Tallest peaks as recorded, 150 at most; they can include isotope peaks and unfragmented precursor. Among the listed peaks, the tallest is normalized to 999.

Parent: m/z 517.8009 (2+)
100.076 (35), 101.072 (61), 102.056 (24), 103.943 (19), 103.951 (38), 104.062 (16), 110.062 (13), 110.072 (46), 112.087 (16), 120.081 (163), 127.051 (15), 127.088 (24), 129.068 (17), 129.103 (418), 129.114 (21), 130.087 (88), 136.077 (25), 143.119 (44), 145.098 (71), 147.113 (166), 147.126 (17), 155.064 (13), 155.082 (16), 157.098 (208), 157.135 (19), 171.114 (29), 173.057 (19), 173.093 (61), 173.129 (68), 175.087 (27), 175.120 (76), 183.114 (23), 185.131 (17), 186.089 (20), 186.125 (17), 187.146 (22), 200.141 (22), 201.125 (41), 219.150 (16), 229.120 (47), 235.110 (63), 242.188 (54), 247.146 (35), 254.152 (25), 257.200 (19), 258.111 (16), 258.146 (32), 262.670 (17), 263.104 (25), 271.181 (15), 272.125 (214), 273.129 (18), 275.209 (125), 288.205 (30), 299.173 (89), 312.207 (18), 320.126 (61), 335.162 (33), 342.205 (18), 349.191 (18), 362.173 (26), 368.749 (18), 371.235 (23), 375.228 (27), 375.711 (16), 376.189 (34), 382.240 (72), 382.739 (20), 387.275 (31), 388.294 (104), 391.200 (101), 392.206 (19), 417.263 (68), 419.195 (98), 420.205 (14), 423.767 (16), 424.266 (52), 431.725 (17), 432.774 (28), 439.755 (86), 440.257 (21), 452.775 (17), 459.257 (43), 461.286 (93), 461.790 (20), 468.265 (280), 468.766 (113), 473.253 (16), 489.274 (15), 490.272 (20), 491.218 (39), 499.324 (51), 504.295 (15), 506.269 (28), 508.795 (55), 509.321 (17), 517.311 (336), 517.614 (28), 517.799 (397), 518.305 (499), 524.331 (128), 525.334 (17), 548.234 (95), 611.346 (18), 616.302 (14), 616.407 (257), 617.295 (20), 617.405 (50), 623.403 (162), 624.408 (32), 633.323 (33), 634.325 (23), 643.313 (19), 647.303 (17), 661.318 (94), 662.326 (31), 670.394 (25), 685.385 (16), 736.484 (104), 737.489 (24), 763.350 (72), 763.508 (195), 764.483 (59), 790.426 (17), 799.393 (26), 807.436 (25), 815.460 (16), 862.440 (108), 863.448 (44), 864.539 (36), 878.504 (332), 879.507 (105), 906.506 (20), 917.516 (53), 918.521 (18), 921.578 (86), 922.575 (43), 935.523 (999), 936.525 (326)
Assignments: y1 at 147.113, y2 at 275.209, y3 at 388.294, y5 at 616.407, y6^2+ at 382.240, y7 at 878.504, y7^2+ at 439.755, y8 at 935.523, y8^2+ at 468.265, b2 at 157.098, b3 at 272.125, b4 at 419.195, b6 at 647.303, y1-NH3 at 130.087, y2-H2O at 257.200, y4-H2O at 499.324, y8-H2O at 917.516, y8-H2O^2+ at 459.257, a2 at 129.103, a4 at 391.200, precursor-H2O^2+ at 508.795, precursor^2+ at 517.799, int. GD at 173.057, int. VE-CO at 201.125, int. FV-CO at 219.150, int. VE at 229.120, int. DF-CO at 235.110, int. LK at 242.188, int. FV at 247.146, int. DF at 263.104, int. GDF at 320.126, int. VEL at 342.205, int. DFV at 362.173, int. FVE at 376.189, int. FVEL at 489.274, int. DFVE at 491.218, E immonium at 102.056, F immonium at 120.081, b3 iso1 at 273.129, y6^2+ iso1 at 382.739, a4 iso1 at 392.206, y7^2+ iso1 at 440.257, y8^2+ iso1 at 468.766, precursor^2+ iso1 at 518.305, y5 iso1 at 617.405, y7 iso1 at 879.507, y8-H2O iso1 at 918.521, y8 iso1 at 936.525
Matches:
1) VGDFVELKK, probability 0.99
Mods: none | Elemental formula: C48H79N11O14 | Monoisotopic mass: 1033.5808 Da | Precursor error: +6.2 ppm | Cleavages seen: 7 of 8 | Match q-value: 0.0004 | Precursor neutral mass: 1033.587 Da | Residues the ladder does not order: V5-E6
Probably mixed in: ATVEQMVEK, 2+, precursor 517.77. Ions: b2 at 173.093, y3 at 375.228, y4 at 506.269, y5 at 634.325, y7 at 862.440

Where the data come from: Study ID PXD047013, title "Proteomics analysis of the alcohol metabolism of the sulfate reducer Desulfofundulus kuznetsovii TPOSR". Taxon: Desulfofundulus sp. TPOSR. Sample details: strain: TPOSR (DSM 110707); genome: GCF_011393055.1; material: cells; treatment: lactate (20 mM) as electron donor; time: mid-exponential phase. Protease: trypsin. Mass spectrometer: Orbitrap Exploris 480. Fragmentation method: HCD.